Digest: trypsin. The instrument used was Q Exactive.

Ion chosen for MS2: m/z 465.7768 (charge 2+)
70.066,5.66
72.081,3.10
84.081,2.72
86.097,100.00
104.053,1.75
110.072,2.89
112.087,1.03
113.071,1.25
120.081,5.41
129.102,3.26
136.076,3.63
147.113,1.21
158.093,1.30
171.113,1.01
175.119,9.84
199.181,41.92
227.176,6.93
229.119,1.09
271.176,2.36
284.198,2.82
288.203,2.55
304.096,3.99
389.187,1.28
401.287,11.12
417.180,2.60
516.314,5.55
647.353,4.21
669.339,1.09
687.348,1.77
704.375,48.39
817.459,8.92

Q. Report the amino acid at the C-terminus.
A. Arginine, R.

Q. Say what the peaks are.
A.
175.119: y1
288.203: y2
401.287: y3
516.314: y4
647.353: y5
704.375: y6
817.459: y7
227.176: b2
284.198: b3
158.093: y1-17
271.176: y2-17
687.348: y6-17
199.181: a2
171.113: int(LG)
229.119: int(DL)
304.096: int(GMD)
417.180: int(LGMD)
86.097: immonium L/I
104.053: immonium M
112.087: immonium R-17

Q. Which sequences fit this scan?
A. LLGMDLLR
Estimated confidence: confident

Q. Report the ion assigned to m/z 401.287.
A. m/z: 401.287 | Ion: y3 | Description: the last 3 residues (LLR), charge 1+

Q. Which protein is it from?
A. Iron-binding zinc finger CDGSH type domain-containing protein (M514_05046, A0A085NCV3), residues 111 to 118 (shared; other genes: 1).

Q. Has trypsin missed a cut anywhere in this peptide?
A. None were missed.

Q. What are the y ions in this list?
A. y1, y2, y3, y4, y5, y6 and y7.